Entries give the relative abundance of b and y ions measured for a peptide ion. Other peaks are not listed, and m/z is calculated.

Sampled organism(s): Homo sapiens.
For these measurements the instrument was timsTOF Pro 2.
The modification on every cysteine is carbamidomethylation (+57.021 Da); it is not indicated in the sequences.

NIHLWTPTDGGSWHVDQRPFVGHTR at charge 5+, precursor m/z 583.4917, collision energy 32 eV
365.193	694	b3
383.206	356	b6^2+
413.226	310	y3
478.277	739	b4
549.302	999	y9^2+
569.315	395	y5
606.815	282	y10^2+
656.349	457	y11^2+
664.357	339	b5
716.384	553	y6
724.879	390	y12^2+
765.404	547	b6
813.437	514	y7
817.919	350	y13^2+
861.435	260	y14^2+
918.456	378	y16^2+
972.953	406	b17^2+
975.970	68	y17^2+
1026.493	502	y18^2+
1097.596	553	y9
1212.623	135	y10

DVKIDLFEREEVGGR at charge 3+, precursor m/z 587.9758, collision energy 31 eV
456.282	250	b4
517.273	579	y5
571.309	384	b5
596.309	621	y10^2+
623.327	749	b10^2+
653.823	457	y11^2+
710.365	597	y12^2+
774.412	999	y13^2+
802.417	286	y7
823.947	268	y14^2+

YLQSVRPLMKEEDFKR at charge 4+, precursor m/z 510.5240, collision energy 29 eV
405.213	536	b3
412.201	165	y6^2+
450.282	453	y3
476.248	876	y7^2+
541.769	324	y8^2+
565.309	371	y4
646.837	340	y10^2+
694.352	268	y5
774.422	211	y12^2+
795.403	484	b13^2+
817.938	999	y13^2+
823.394	932	y6
881.967	525	y14^2+
951.489	500	y7
1088.592	299	b9
1216.687	299	b10
1292.667	433	y10

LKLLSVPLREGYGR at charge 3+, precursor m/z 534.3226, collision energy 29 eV
242.186	295	b2
355.270	290	b3
452.225	44	y4
468.354	277	b4
474.257	524	y8^2+
567.307	475	y10^2+
623.849	370	y11^2+
654.455	304	b6
680.391	999	y12^2+
744.438	585	y13^2+
1149.735	40	b10